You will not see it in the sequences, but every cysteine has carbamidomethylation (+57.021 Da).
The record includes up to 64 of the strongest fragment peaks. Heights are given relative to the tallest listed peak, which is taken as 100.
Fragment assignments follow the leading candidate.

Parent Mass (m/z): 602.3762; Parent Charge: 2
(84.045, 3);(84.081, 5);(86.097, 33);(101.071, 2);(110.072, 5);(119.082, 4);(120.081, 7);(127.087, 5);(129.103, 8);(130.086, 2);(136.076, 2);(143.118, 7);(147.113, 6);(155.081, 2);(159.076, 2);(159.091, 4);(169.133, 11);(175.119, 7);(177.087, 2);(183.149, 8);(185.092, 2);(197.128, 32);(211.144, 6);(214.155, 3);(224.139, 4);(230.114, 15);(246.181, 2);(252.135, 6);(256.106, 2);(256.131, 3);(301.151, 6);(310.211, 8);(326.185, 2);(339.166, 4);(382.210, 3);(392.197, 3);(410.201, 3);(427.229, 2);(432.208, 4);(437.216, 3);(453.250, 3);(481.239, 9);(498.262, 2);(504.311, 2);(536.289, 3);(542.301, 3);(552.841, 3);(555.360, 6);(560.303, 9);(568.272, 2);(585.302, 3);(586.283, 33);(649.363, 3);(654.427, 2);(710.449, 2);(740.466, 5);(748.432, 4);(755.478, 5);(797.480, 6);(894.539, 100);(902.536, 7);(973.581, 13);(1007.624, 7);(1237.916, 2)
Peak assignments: 147.113: y1 +K; 246.181: y2 +V; 740.466: y7; 797.480: y8 +G; 894.539: y9 +P; 1007.624: y10 +L; 504.311: y10²⁺; 552.841: y11²⁺ +P; 197.128: b2 +VP; 310.211: b3 +L; 129.103: y1-H2O; 130.086: y1-NH3; 169.133: a2; 127.087: internal PG-CO; 155.081: internal PG; 183.149: internal PL-CO; 211.144: internal PL; 252.135: internal PGP; 382.210: internal PGQV; 437.216: internal PGPGQ; 84.045: imm Q-NH3; 84.081: imm K-NH3; 86.097: imm L/I; 101.071: imm Q
Match: VPLPGPGQVLVK, secure, 99%
Modified residues: none; Precursor mass error: -0.7 ppm; Matched intensity: 57%; Backbone bonds with an ion: 7 of 11; Measured neutral mass: 1202.738 Da; Residues the ladder does not order: P6-L10

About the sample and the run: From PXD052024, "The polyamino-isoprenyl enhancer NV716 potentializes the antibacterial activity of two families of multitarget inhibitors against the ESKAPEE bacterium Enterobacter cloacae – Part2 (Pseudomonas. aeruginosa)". The material is from Pseudomonas aeruginosa BWHPSA046. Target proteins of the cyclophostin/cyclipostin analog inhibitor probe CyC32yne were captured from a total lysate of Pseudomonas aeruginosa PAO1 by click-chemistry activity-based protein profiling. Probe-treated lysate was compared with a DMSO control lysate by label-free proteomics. Sample details: strain: PAO1; material: total cell lysate; extract: streptavidin enrichment of desthiobiotin-clicked proteins. The protein sample was treated with trypsin for digestion. Spectrometer: Q Exactive Plus. Multiply charged fragments may be listed at their singly charged m/z, since the data were charge-deconvoluted.